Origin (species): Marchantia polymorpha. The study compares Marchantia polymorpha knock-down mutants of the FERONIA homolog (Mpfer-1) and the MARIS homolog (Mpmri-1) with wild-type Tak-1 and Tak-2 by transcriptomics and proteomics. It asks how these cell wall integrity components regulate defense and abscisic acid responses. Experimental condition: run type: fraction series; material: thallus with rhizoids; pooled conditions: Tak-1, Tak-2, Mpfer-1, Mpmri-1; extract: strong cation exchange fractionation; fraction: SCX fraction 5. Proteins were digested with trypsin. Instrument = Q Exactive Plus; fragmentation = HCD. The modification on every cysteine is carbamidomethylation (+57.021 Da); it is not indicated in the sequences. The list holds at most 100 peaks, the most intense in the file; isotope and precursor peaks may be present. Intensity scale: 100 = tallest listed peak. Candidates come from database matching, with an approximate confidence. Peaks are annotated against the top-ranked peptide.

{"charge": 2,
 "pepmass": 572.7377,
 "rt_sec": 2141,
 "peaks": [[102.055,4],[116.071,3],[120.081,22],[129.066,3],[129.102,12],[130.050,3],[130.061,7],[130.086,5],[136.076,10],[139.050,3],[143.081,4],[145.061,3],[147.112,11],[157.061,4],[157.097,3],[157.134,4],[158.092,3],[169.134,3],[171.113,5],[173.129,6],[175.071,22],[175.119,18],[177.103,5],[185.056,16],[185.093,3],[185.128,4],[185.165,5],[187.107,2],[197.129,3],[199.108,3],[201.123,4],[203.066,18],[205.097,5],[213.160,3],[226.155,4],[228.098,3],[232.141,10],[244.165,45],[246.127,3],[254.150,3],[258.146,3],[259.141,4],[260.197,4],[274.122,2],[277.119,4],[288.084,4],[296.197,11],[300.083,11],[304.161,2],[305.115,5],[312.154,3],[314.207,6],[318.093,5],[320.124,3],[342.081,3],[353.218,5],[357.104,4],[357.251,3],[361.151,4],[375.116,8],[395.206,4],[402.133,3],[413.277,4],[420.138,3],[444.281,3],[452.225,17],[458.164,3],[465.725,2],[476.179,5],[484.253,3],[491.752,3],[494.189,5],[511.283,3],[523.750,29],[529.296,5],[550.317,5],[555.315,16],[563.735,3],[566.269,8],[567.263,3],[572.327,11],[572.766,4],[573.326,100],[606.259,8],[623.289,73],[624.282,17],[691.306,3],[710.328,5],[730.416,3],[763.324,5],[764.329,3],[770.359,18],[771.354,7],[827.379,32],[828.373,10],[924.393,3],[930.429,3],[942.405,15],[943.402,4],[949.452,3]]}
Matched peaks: 175.119 y1, 232.141 y2, 395.206 y3, 452.225 y4, 566.269 y5, 623.289 y6, 312.154 y6^2+, 770.359 y7, 827.379 y8, 942.405 y9, 203.066 b2, 318.093 b3, 375.116 b4, 158.092 y1-17, 606.259 y6-17, 185.056 b2-18, 300.083 b3-18, 357.104 b4-18, 175.071 a2, 563.735 precursor-18^2+, 177.103 int(GF-28), 205.097 int(GF), 320.124 int(N[Deamidated]GF), 120.081 imm. F, 136.076 imm. Y, 943.402 y9 isotope
Best hit: DSN[Deamidated]GFGNGYGR (very high)
Molecular formula: C47H65N15O19
Precursor error: +2.4 ppm
Explained intensity: 41%
Bonds covered: 9 of 10
Order taken from the database: D1-S2